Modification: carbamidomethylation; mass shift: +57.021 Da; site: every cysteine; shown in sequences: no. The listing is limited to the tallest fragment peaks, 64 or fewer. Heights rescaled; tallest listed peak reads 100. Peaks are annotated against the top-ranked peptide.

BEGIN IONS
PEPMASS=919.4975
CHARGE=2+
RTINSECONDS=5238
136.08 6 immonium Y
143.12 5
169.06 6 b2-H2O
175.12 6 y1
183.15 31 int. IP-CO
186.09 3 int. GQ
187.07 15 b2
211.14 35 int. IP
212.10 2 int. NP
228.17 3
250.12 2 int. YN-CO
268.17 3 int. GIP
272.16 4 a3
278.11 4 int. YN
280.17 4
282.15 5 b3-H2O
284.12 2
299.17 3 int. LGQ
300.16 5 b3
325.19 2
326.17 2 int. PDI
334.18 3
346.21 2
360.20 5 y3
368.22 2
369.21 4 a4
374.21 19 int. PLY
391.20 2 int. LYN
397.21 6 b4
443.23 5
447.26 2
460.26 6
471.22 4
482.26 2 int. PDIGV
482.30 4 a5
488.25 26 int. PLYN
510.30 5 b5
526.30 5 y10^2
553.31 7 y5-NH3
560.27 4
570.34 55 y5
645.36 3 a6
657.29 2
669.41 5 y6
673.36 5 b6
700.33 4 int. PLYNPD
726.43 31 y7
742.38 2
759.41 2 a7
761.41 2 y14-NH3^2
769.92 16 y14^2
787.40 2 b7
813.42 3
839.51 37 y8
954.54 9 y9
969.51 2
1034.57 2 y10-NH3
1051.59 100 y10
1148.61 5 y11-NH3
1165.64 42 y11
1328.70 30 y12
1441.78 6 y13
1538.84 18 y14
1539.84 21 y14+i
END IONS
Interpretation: Q[Deamidated]GIPLYNPDIGVPLGQR
Est. probability: 99%
Mods: deamidation on Q1
Calculated mass: 1836.9734 Da
Precursor mass error: +3.8 ppm
Bonds covered: 13 of 16

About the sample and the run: Sample origin: Methanococcus maripaludis. Sample details: strain: JJ (DSM 2067); genome: CP026606; material: cells; medium: McSe medium. Enzymatic digestion was performed using trypsin. The instrument was Q Exactive, and the fragmentation method was HCD.